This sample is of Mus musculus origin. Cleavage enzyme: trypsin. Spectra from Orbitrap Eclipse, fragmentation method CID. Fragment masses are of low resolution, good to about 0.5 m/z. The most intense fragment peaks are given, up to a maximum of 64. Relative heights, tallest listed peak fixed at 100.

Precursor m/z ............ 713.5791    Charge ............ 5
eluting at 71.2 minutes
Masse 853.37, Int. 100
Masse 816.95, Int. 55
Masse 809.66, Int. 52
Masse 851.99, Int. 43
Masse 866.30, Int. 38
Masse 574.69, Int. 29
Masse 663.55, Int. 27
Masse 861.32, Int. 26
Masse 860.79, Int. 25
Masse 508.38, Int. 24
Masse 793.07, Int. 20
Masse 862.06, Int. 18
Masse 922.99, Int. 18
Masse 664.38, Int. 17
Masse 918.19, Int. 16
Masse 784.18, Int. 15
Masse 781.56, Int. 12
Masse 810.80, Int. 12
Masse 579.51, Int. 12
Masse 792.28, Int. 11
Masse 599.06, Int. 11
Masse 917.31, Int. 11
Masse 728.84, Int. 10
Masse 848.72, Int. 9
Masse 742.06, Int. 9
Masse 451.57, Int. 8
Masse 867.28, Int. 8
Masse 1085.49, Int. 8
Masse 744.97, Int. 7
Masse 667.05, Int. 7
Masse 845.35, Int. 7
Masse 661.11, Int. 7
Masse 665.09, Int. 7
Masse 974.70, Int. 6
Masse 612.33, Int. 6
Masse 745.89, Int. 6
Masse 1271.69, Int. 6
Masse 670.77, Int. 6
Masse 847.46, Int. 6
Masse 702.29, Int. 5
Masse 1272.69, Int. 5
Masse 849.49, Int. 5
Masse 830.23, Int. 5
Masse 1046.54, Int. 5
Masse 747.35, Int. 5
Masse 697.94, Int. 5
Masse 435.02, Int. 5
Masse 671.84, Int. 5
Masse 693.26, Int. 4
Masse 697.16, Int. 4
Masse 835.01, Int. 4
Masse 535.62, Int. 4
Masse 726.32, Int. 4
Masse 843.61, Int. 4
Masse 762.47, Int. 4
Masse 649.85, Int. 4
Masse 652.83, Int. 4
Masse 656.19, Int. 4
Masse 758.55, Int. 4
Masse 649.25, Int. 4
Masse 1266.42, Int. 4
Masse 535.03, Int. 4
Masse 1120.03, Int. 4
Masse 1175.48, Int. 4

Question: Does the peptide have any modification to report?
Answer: Yes, it is modified: a TMTpro tag on the N-terminus, a TMTpro tag on K1, a TMTpro tag on K14 and carbamidomethylation on C19.

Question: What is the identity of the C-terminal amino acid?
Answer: Arginine, written R.

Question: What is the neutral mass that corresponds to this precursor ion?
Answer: From (m/z − 1.00728) × 5 we get 3562.859 Da.

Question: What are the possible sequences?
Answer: {"(+304.21)-K(+304.21)MSIQEYELIHQDK(+304.21)EDESC(+57.02)LR": "confident"}

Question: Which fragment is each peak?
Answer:
- 809.66: b8++
- 851.99: y11-H2O++
- 866.30: b9++
- 574.69: y11+++
- 663.55: b6++
- 861.32: y11++
- 922.99: b10++
- 792.28: y10++
- 599.06: b5++
- 917.31: y12++
- 744.97: b7++
- 1120.03: y15++

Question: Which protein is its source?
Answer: Phosducin (Pdc, Q9QW08), residues 69 to 89.